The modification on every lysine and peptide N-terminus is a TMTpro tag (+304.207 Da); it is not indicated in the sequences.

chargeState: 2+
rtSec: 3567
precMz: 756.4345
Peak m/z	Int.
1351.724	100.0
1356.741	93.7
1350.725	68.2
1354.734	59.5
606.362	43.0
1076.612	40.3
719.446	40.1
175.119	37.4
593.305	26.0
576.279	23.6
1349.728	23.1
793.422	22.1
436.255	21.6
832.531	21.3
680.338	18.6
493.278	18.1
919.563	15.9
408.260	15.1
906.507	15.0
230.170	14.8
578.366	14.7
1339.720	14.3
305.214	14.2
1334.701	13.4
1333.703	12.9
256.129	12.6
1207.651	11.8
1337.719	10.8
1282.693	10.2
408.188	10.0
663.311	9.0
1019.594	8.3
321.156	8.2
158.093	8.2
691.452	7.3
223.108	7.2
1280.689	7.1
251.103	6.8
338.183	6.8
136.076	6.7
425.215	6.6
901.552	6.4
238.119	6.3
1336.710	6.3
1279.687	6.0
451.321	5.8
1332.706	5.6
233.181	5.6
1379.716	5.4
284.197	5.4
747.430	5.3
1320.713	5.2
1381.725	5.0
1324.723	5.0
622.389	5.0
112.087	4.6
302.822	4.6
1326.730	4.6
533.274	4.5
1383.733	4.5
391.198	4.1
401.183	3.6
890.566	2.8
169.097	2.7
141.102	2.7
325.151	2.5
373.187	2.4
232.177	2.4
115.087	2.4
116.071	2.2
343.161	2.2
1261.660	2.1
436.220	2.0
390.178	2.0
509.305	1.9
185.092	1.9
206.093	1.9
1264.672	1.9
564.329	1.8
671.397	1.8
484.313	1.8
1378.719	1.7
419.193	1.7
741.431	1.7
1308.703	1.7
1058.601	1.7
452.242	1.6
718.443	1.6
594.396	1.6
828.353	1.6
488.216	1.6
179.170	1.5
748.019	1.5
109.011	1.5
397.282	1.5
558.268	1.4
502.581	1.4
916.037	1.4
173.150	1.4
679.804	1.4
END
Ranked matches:
  MGLILSPASYR (prob. 0.99)
Modified residues: only the fixed ones
Chemical formula: C62[13C]7H115N15[15N]2O18S
Calculated monoisotopic mass: 1510.8502 Da
Precursor error: +2.8 ppm
Bonds covered: 9 of 10
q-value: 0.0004
Protein match: Cytochrome P450 2J5 (Cyp2j5, O54749)
Taxon: Mus musculus
Precursor neutral mass: 1510.854 Da
Residues the ladder does not order: P7-A8
Ion assignments:
175.12,y1
338.18,y2
425.22,y3
593.31,y5
680.34,y6
793.42,y7
906.51,y8
1019.59,y9
1076.61,y10
436.26,b1
493.28,b2
606.36,b3
719.45,b4
832.53,b5
919.56,b6
158.09,y1-NH3
321.16,y2-NH3
408.19,y3-NH3
576.28,y5-NH3
663.31,y6-NH3
1058.60,y10-H2O
901.55,b6-H2O
408.26,a1
578.37,a3
691.45,a4
747.43,parent-H2O^2
141.10,int(PA-CO)
169.10,int(PA)
185.09,int(SP)
223.11,int(SY-CO)
238.12,int(SPA-H2O)
251.10,int(SY)
256.13,int(SPA)
284.20,int(GLI)
343.16,int(SPAS)
397.28,int(GLIL)
419.19,int(PASY)
112.09,immonium R-NH3
136.08,immonium Y
305.21,intact tag

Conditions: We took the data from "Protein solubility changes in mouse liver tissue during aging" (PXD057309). The sample material stems from Mus musculus. The sample: run type: fraction series; material: liver; fraction: 15. The proteins underwent trypsin digestion. Data were collected with HCD fragmentation on Orbitrap Exploris 480.